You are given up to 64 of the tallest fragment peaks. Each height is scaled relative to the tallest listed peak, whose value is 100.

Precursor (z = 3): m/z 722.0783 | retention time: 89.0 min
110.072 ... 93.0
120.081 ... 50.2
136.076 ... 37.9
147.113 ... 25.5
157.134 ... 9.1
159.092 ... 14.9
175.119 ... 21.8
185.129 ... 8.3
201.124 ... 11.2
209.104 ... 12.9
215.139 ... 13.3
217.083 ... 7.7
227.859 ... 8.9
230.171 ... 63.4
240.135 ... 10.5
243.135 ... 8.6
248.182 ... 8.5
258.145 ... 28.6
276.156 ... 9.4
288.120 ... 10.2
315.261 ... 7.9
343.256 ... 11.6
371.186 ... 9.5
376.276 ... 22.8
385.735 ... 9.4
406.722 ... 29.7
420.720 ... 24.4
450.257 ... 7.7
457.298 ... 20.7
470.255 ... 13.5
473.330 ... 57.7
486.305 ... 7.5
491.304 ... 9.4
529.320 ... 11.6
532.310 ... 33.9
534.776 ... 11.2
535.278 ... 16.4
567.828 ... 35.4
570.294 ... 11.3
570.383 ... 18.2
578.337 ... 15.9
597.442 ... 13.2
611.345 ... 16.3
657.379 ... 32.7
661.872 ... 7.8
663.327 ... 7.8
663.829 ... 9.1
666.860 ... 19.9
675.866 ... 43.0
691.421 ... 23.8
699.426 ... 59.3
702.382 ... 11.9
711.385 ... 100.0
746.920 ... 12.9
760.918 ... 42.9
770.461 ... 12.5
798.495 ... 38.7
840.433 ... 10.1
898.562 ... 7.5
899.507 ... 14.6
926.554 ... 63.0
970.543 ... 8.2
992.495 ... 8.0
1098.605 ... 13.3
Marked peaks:
491.304  y2
578.337  y3
691.421  y4
529.320  b3
657.379  b4
770.461  b5
899.507  b6
970.543  b7
1098.605  b8
136.076  immonium Y
230.171  cleaved tag
Sequence: (+229.16)-ALDQLEAQVYILSK(+229.16)D (prob. 90%)
Mods: a TMT 6/10/11-plex tag on the N-terminus and a TMT 6/10/11-plex tag on K14 | Elemental formula: C92[13C]8H164N20[15N]2O30 | Error: -2.9 ppm | Intensity explained: 17% | Cleavages seen: 9 of 14 | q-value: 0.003 | Specificity: one end was not made by the enzyme

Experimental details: Species of origin: Drosophila melanogaster. Sample conditions: extract: iPOND streptavidin pull-down of EdU-labelled nascent chromatin; multiplexed conditions: EdU pulse and thymidine chase replicates. Proteolytic enzyme: trypsin. Fragmented by HCD.